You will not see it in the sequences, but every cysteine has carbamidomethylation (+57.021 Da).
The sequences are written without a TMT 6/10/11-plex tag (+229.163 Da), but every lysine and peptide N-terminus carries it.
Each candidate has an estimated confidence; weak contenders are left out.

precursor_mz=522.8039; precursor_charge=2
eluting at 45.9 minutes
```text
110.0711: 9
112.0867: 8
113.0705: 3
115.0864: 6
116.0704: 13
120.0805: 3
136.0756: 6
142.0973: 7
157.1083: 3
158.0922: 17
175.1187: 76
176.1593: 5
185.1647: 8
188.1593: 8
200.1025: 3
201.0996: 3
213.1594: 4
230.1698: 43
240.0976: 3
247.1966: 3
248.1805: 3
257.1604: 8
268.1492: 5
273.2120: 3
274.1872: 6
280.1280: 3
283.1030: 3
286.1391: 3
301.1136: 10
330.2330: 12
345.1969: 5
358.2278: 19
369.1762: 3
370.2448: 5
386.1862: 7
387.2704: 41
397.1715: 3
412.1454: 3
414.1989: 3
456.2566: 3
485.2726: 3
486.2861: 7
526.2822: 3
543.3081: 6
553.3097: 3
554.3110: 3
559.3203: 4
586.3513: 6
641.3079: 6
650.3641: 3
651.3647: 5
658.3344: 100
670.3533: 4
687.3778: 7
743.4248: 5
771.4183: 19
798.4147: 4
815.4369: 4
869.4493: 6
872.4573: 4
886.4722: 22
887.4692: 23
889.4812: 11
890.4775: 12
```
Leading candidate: QQGDLVR
Confidence: 0.99
Other possibilities: n/a
Modifications: only the fixed ones | Molecular formula: C41[13C]4H78N13[15N]O14 | Theoretical neutral mass: 1043.5926 Da | Error: +0.6 ppm | Matched intensity: 66% | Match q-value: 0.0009 | Protein: Glycine--tRNA ligase (GARS1, P41250) | Protein's organism: Homo sapiens
Ion assignments: 112.0867: R-NH3 immonium, 157.1083: y1-H2O, 158.0922: y1-NH3, 175.1187: y1, 185.1647: int LV-CO, 213.1594: int LV, 230.1698: cleaved tag, 257.1604: y2-NH3, 274.1872: y2, 286.1391: int GDL, 301.1136: int QGD, 330.2330: a1, 358.2278: b1, 370.2448: y3-NH3, 387.2704: y3, 414.1989: int QGDL, 485.2726: y4-NH3, 486.2861: b2, 526.2822: b3-NH3, 543.3081: b3, 559.3203: y5, 641.3079: b4-NH3, 658.3344: b4, 670.3533: y6-NH3, 687.3778: y6, 743.4248: a5, 771.4183: b5

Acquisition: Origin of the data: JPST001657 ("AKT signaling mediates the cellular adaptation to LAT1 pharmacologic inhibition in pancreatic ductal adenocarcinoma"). The sample was obtained from Homo sapiens. The sample: strain: MIA PaCa-2; material: cells. Proteolysis: trypsin. Acquisition was done on Q Exactive.